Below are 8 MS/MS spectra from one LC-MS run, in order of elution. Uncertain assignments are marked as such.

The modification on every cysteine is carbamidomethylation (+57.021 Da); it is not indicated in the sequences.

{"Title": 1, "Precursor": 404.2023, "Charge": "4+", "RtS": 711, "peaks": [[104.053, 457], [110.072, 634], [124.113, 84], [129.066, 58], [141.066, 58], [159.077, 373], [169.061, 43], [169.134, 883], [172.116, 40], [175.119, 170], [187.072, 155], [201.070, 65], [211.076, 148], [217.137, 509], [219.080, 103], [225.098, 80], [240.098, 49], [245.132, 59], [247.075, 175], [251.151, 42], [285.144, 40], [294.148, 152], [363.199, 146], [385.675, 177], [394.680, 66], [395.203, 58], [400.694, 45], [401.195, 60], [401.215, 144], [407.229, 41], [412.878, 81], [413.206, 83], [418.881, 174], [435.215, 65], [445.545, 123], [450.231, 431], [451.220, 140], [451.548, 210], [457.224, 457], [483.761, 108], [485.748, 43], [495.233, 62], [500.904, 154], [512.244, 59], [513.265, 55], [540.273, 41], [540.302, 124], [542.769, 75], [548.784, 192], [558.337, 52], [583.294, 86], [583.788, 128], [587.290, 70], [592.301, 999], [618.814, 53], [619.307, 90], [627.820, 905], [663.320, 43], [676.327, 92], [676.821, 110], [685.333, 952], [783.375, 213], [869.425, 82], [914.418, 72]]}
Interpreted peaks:
104.053 M immonium
110.072 H immonium
141.066 int. AS-H2O
159.077 int. AS
175.119 y1+
187.072 int. DA
217.137 a2+
219.080 int. MD-CO
225.098 int. HS
245.132 b2+
247.075 int. MD
285.144 y5-H2O++
294.148 y5++
363.199 y3+
395.203 y11+++
418.881 y12+++
435.215 y8++
450.231 y4+
500.904 y14+++
513.265 y9++
540.273 y10-NH3++
548.784 y10++
583.294 y11-H2O++
583.788 y11-NH3++
587.290 y5+
592.301 y11++
618.814 y12-H2O++
619.307 y12-NH3++
627.820 y12++
676.327 y13-H2O++
676.821 y13-NH3++
685.333 y13++
869.425 y8+
Potential peptides:
* LMDASARPANHSSTR	near certain
Modifications: none
Molecular formula: C64H108N24O23S
Matched intensity: 67%
Order taken from the database: P8-N10, S13-T14

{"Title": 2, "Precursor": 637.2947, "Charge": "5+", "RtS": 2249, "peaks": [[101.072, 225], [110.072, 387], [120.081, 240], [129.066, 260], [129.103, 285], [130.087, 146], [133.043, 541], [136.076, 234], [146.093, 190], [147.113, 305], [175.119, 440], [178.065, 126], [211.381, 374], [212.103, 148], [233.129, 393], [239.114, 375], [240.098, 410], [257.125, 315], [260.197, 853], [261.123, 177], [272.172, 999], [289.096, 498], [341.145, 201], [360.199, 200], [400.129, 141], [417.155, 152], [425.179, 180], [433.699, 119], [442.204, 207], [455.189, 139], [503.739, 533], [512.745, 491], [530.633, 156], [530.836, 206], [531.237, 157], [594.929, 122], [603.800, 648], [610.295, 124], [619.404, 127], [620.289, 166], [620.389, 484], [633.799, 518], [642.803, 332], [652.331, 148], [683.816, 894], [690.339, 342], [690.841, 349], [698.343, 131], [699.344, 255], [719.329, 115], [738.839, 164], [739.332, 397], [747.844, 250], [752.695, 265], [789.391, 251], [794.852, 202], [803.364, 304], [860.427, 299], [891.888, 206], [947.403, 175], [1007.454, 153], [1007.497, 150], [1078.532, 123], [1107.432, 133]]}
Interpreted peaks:
101.072 Q immonium
110.072 H immonium
120.081 F immonium
129.103 y1-H2O+
130.087 y1-NH3+
133.043 C(cam) immonium
136.076 Y immonium
147.113 y1+
260.197 y2+
289.096 int. CGA
417.155 int. CQQ
425.179 int. HTGE
594.929 y15+++
603.800 y11++
652.331 y5+
683.816 y12++
719.329 y18+++
738.839 y13-H2O++
739.332 y13-NH3++
747.844 y13++
789.391 y6+
803.364 y14-NH3++
860.427 y7+
891.888 y15++
1007.497 y8+
1078.532 y9+
Potential peptides:
* (+43.01)-M(+15.99)RKHTGEKPYLCQQCGAAFAHNYDLK	very likely
Modifications: carbamylation on the N-terminus and oxidation on M1
Molecular formula: C136H208N42O41S3
Matched intensity: 44%
Order taken from the database: M1-K8, P9-L11, C12-Q13, G16-A17, N22-D24

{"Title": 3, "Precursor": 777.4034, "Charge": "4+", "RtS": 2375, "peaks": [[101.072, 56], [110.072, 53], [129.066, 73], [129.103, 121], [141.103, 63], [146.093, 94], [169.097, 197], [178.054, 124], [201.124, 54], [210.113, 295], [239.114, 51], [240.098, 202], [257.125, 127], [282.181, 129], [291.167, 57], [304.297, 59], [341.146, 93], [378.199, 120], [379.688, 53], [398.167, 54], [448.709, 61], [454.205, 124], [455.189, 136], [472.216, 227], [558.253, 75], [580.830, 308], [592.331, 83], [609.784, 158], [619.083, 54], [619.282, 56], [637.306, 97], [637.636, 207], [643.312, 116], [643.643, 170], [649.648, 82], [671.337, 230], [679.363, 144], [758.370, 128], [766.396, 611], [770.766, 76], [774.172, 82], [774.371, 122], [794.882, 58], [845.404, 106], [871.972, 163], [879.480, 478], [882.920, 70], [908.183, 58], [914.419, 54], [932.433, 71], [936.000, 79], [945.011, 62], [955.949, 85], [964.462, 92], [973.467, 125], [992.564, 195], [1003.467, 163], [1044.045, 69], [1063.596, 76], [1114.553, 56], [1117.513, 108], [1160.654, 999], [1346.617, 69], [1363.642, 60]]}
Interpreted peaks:
101.072 a1+
129.103 y1-H2O+
282.181 int. PAL
291.167 y3+
378.199 y4+
580.830 y12++
592.331 y6+
649.648 b18+++
679.363 y7+
766.396 y8+
794.882 b15++
845.404 b16++
879.480 y9+
992.564 y10+
1063.596 y11+
1114.553 b21++
1160.654 y12+
Potential peptides:
* QSQKKNEADISSSANTQ(+0.98)KPALLSSTLSSGK	toss-up
* QSQKKNEADISSSANTQKPALLSSTLSSGK picked at isotope +1	long shot
* QSQKKN(+0.98)EADISSSANTQKPALLSSTLSSGK	long shot
* QSQKKNEADISSSAN(+0.98)TQKPALLSSTLSSGK	long shot

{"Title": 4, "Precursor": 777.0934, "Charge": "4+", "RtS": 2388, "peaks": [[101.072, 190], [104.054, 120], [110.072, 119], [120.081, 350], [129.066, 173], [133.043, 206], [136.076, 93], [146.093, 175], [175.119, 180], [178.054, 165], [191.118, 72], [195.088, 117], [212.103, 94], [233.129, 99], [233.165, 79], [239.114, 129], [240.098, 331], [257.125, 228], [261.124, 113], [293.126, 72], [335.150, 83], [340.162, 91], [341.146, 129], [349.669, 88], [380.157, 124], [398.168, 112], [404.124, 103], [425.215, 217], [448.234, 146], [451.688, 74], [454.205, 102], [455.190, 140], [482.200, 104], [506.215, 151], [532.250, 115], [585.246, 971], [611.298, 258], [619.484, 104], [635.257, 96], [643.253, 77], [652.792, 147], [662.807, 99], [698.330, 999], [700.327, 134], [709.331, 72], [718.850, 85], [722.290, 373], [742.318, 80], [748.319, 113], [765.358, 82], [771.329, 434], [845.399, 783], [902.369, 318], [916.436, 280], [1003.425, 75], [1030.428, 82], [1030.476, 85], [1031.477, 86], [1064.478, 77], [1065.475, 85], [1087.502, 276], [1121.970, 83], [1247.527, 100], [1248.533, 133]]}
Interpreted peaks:
110.072 H immonium
120.081 F immonium
133.043 C(cam) immonium
136.076 Y immonium
175.119 y1+
195.088 int. GH
233.129 int. PY-CO
239.114 int. HT
261.124 int. PY
293.126 y4++
349.669 y5++
404.124 int. CNE
425.215 y3+
585.246 y4+
698.330 y5+
845.399 y6+
916.436 y7+
1003.425 y16-H2O++
1030.476 y8+
1031.477 y8+ isotope
1087.502 y9+
1247.527 y10+
1248.533 y10+ isotope
Potential peptides:
* (+42.01)-HHRGHTGEKPYICNECGNAFICSYR	very likely
Modifications: acetylation on the N-terminus
Molecular formula: C131H193N43O40S3
Matched intensity: 49%
Order taken from the database: H1-E15, S23-Y24

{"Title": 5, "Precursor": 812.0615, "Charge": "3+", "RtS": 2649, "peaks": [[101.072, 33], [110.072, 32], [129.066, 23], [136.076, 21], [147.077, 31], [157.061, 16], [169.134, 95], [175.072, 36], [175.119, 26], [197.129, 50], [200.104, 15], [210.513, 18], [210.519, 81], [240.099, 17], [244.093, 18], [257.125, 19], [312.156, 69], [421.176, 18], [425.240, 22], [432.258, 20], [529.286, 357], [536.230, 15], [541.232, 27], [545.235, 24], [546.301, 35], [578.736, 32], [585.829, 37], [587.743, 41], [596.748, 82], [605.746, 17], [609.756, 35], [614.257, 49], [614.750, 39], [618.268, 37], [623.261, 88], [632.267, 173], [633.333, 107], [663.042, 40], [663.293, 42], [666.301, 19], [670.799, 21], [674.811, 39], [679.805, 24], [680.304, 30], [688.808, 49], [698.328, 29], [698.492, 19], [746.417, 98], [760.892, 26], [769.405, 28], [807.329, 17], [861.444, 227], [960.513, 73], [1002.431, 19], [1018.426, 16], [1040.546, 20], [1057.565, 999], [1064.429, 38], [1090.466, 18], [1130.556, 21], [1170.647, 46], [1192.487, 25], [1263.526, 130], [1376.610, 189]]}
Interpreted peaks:
101.072 Q immonium
110.072 H immonium
136.076 Y immonium
147.077 a2+
157.061 b2-H2O+
169.134 int. PV-CO
175.072 b2+
175.119 y1+
197.129 int. PV
200.104 int. QA
244.093 b3-H2O+
257.125 int. QQ
312.156 int. PVD
425.240 int. LPVD
432.258 y4+
529.286 y10++
546.301 y5+
585.829 y11++
587.743 b11-H2O++
596.748 b11++
623.261 b12-H2O++
632.267 b12++
633.333 y6+
679.805 b13-H2O++
680.304 b13-H2O++ isotope
688.808 b13++
746.417 y7+
807.329 b8+
861.444 y8+
960.513 y9+
1040.546 y10-NH3+
1057.565 y10+
1064.429 b10+
1170.647 y11+
1192.487 b11+
1263.526 b12+
1376.610 b13+
Potential peptides:
* SSSGTSYHEQQALPVDLSNSGIR picked at isotope +1	very likely
Modifications: none
Molecular formula: C101H161N31O39
Matched intensity: 81%
Order taken from the database: S3-H8, E9-Q10, S20-I22

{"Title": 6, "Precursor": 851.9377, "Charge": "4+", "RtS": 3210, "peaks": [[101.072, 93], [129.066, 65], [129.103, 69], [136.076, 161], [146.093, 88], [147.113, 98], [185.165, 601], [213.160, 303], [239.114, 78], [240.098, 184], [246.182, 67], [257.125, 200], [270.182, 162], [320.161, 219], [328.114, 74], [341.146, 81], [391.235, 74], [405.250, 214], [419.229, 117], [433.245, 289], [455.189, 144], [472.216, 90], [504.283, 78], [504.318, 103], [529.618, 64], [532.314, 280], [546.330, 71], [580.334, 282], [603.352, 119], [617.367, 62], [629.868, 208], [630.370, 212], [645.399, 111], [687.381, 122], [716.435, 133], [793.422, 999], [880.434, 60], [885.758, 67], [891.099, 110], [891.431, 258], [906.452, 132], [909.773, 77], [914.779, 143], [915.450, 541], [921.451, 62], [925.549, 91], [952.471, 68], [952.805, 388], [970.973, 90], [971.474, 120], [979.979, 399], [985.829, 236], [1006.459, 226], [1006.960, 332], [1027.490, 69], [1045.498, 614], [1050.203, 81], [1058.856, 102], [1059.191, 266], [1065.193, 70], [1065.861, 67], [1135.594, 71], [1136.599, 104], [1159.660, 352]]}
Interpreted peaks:
129.103 y1-H2O+
136.076 Y immonium
147.113 y1+
246.182 y2+
270.182 int. IVG
320.161 int. VGY
328.114 int. DPD
419.229 int. VGYV
433.245 int. IVGY
455.189 b4-NH3+
472.216 b4+
580.334 y11++
629.868 y12++
630.370 y12++ isotope
687.381 y13++
793.422 y15++
906.452 y17-H2O++
915.450 y17++
925.549 y9+
970.973 y18-H2O++
971.474 y18-H2O++ isotope
979.979 y18++
1045.498 y19++
1159.660 y11+
Potential peptides:
* (+43.01)-ENGKIVGYVLAKMEEDPDDVPHGHITSLAVK	very likely
Modifications: carbamylation on the N-terminus
Molecular formula: C149H238N40O49S
Matched intensity: 49%
Order taken from the database: E1-K4, I5-K12, E15-D16, P17-D18, P21-H22, G23-A29

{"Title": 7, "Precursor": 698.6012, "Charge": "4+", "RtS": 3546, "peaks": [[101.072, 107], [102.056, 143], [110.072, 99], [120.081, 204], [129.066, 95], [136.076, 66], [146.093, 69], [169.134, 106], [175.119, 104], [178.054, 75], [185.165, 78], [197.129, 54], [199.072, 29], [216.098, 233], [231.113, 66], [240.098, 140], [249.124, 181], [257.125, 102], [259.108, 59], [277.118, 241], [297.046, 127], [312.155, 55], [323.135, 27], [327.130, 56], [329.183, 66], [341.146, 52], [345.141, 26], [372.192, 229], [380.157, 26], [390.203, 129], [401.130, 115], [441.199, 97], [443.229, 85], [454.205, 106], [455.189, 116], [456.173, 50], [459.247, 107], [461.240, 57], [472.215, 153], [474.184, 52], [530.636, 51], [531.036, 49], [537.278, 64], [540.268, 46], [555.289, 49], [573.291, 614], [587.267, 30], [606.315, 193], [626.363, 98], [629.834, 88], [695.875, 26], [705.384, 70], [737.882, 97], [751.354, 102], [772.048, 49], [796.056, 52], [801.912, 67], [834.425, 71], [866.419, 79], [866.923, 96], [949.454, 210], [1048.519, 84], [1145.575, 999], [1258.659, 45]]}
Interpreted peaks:
101.072 Q immonium
102.056 E immonium
110.072 H immonium
120.081 F immonium
169.134 int. PV-CO
175.119 y1+
197.129 int. PV
216.098 int. SQ
240.098 b2-NH3+
249.124 int. EF-CO
257.125 b2+
259.108 int. EF-H2O
277.118 int. EF
312.155 int. PVD
327.130 b3-NH3+
329.183 int. AKE
345.141 int. ESQ
372.192 int. EFL-H2O
390.203 int. EFL
441.199 int. PVDE
459.247 y3+
461.240 int. EFLA
474.184 int. EESQ
540.268 int. PVDEV
573.291 y9++
606.315 y4+
629.834 y10++
705.384 y5+
834.425 y6+
866.419 y14++
866.923 y14++ isotope
949.454 y7+
1048.519 y8+
1145.575 y9+
1258.659 y10+
Potential peptides:
* (+43.01)-VNSKEFLAKEESQIPVDEVFFHR	very likely
Modifications: carbamylation on the N-terminus
Molecular formula: C126H191N33O39
Matched intensity: 72%
Order taken from the database: V1-N2, S3-K9, E10-Q13, F21-H22

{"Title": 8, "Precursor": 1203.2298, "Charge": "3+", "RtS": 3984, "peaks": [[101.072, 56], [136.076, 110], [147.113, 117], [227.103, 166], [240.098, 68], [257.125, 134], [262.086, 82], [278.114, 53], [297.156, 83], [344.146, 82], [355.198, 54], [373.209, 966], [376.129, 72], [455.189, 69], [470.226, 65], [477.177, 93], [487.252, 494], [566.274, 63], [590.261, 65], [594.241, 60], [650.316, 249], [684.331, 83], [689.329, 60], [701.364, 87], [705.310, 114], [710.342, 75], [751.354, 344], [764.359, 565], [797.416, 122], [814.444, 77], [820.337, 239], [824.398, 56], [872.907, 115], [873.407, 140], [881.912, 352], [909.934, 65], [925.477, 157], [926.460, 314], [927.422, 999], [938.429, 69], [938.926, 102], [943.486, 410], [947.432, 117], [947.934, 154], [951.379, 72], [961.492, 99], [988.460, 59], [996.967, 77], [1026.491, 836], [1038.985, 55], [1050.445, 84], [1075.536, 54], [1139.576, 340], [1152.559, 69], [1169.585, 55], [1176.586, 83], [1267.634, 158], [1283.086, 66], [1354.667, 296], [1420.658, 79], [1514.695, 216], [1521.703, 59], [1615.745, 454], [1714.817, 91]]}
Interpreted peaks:
101.072 Q immonium
136.076 Y immonium
147.113 y1+
227.103 int. EP
262.086 int. TC
278.114 int. YN
344.146 int. LDD
355.198 y3-H2O+
373.209 y3+
376.129 int. CSQ
470.226 y4-NH3+
477.177 int. TCSQ
487.252 y4+
650.316 y5+
705.310 int. PESYLD
764.359 y6+
927.422 y7+
1026.491 y8+
1139.576 y9+
1267.634 y10+
1354.667 y11+
1514.695 y12+
1615.745 y13+
1714.817 y14+
Potential peptides:
* SSVRTK(+42.01)LEPESYLDDMVTCSQIVYNYNPEK	toss-up
* (+42.01)-SSVRTKLEPESYLDDMVTCSQIVYNYNPEK	long shot
The site of the modification is ambiguous.

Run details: The sample under study is from Homo sapiens. Conditions of this sample: strain: U2OS; material: cells; method: Q Exactive HF; fraction: F4. Peptides were fragmented with HCD.